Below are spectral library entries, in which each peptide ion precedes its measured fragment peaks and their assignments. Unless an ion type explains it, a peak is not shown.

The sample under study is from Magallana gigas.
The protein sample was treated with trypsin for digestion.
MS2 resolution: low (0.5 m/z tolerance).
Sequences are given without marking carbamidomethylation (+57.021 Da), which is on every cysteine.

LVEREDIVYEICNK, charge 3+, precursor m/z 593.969
413.9,79 <y6++>;421.3,28 <y3>;463.5,62 <y7++>;477.9,87 <b8++>
480.3,19 <b4-H2O>;481.3,20 <b4-NH3>;498.2,23 <b4>;534.2,44 <y4>
559.4,74 <b9++>;624.0,43 <b10++>;663.3,69 <y5>;680.3,33 <b11++>
760.6,30 <b12++>;784.5,36 <y12++>;826.4,100 <y6>;827.4,36 <y6 isotope>
855.4,59 <b7>;856.4,20 <b7 isotope>;954.5,54 <b8>;955.5,20 <b8 isotope>
Match confidence: high, 99%

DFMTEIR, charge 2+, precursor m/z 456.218
175.1,6 <y1>;235.2,32 <a2>;263.2,30 <b2>;288.3,6 <y2>
394.3,15 <b3>;417.3,8 <y3>;447.4,100 <prec-H2O++>;495.2,9 <b4>
518.3,43 <y4>;519.3,10 <y4 isotope>;624.3,4 <b5>;649.3,71 <y5>
650.3,20 <y5 isotope>;737.4,4 <b6>
Match confidence: fairly high, 95%